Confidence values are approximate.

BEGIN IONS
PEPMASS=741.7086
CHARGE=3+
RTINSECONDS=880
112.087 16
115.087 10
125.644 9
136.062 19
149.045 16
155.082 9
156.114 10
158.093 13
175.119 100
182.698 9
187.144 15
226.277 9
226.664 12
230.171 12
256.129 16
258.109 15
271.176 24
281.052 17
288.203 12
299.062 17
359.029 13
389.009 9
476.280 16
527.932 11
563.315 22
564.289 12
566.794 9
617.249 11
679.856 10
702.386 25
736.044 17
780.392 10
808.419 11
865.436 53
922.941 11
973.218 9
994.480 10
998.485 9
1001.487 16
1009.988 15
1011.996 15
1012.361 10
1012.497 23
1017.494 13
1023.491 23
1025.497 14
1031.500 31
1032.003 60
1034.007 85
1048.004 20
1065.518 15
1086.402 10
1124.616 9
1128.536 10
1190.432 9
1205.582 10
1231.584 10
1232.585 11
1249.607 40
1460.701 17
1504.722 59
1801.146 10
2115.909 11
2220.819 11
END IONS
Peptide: (+304.21)-GNSRPGTPSAEGGSTSSTLR
Certainty: 99%
Theoretical neutral mass: 2222.1212 Da
Precursor mass error: -7.7 ppm
Intensity explained: 43%
Cleavages seen: 11 of 19
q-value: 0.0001
From protein: General transcription factor IIF subunit 1 (GTF2F1, P35269)
Location: 383-402
Species: Homo sapiens
Observed mass: 2222.104 Da
Residues the ladder does not order: G1-N2, P5-T7, P8-S9, G13-S14, T15-T18
Fragment matches: [(175.12, "y1"), (1504.72, "y16"), (865.44, "y9"), (1249.61, "y13"), (702.39, "b4-NH3"), (271.18, "y2-NH3"), (563.32, "b3"), (736.04, "precursor-NH3³⁺"), (476.28, "b2"), (256.13, "int. PGT"), (112.09, "R-NH3 immonium"), (1065.52, "y11"), (258.11, "int. AEG"), (158.09, "y1-NH3"), (288.20, "y2"), (922.94, "y19-NH3²⁺"), (808.42, "y8"), (1232.59, "y13-NH3"), (1231.58, "y13-H2O"), (994.48, "y10"), (780.39, "b14²⁺"), (679.86, "b11²⁺")]

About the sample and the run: The sample comes from Homo sapiens. The sample: strain: LNCaP; material: nuclear lysate. The proteins were cleaved with trypsin. Instrument used: Orbitrap Exploris 480. Fragmentation used: HCD.